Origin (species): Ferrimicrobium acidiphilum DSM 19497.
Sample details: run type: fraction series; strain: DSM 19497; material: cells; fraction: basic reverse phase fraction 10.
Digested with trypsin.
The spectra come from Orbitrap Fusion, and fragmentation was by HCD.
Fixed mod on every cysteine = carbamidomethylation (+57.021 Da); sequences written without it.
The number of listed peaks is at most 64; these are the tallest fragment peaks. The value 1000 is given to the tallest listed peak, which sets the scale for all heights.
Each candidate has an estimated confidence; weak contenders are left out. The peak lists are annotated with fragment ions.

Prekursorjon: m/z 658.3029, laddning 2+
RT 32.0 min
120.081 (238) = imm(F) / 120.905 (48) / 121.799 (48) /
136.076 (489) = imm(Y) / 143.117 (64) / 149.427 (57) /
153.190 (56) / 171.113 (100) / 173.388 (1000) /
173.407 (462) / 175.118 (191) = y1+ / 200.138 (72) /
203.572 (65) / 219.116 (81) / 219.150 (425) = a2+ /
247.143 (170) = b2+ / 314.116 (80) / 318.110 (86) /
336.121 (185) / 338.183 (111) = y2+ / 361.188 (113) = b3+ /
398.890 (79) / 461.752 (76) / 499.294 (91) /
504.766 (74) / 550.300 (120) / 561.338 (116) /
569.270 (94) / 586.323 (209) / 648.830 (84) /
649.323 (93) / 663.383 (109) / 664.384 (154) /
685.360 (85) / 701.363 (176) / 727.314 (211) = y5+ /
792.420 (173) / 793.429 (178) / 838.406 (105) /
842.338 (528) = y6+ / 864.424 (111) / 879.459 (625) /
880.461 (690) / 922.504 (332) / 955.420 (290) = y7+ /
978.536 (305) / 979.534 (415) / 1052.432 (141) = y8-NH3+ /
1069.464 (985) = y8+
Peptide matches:
1. FVNLDMEEYR, probability 99%
Molecular formula: C58H86N14O19S | Theoretical neutral mass: 1314.5914 Da | Precursor error: -0.1 ppm | Cleavages seen: 6 of 9 | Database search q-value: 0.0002 | Protein match: L-glutamate gamma-semialdehyde dehydrogenase (rocA1, A0A0D8FXG3) | Taxon: Ferrimicrobium acidiphilum | Neutral mass: 1314.591 Da | Stretches of unproven order: F1-V2, M6-E8
Likely also present: STM(ox)VSEIFLDR (2+, m/z 657.32): b3+ 336.12, y4+ 550.30, y5+ 663.38, y7+ 879.46